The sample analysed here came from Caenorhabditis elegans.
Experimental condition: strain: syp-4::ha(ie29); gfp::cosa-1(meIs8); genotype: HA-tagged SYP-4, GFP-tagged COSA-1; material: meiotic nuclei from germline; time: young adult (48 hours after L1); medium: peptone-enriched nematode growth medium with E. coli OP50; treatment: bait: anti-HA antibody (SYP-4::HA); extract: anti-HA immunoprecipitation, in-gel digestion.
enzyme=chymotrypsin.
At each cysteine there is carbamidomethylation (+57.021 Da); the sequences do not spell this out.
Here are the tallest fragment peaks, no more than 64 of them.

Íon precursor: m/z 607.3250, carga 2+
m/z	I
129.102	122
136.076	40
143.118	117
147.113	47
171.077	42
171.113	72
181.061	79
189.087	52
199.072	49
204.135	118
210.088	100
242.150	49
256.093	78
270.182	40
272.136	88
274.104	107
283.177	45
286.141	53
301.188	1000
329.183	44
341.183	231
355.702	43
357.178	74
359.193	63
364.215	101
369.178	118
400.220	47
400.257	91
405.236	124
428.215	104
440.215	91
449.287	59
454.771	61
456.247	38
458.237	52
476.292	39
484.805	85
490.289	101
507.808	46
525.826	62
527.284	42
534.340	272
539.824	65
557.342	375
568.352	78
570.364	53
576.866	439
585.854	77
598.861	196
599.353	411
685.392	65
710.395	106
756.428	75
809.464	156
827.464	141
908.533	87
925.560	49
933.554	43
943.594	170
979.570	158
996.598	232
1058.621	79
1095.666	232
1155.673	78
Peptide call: ESGIAADGLVPGK
Reliability: 0.99
Modified residues: none
Calculated monoisotopic mass: 1212.6350 Da
Precursor error: +0.4 ppm
Intensity explained: 33%
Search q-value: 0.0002
From protein: 32 kDa beta-galactoside-binding lectin lec-3 (lec-3, Q09581)
Taxon: Caenorhabditis elegans
Observed mass: 1212.635 Da
Peptide ends: one end was not made by the enzyme
Residues the ladder does not order: E1-G3, G8-L9
Identified fragments: y1 = 147.113, y2 = 204.135, y3 = 301.188, y4 = 400.257, y6 = 570.364, y7 = 685.392, y8 = 756.428, y9 = 827.464, b3 = 274.104, y1-18 = 129.102, y3-18 = 283.177, b2-18 = 199.072, b3-18 = 256.093, b4-18 = 369.178, b5-18 = 440.215, a2 = 189.087, int. GIA = 242.150, int. GLV = 270.182, int. DGL = 286.141, int. SGIA = 329.183, int. ADGL = 357.178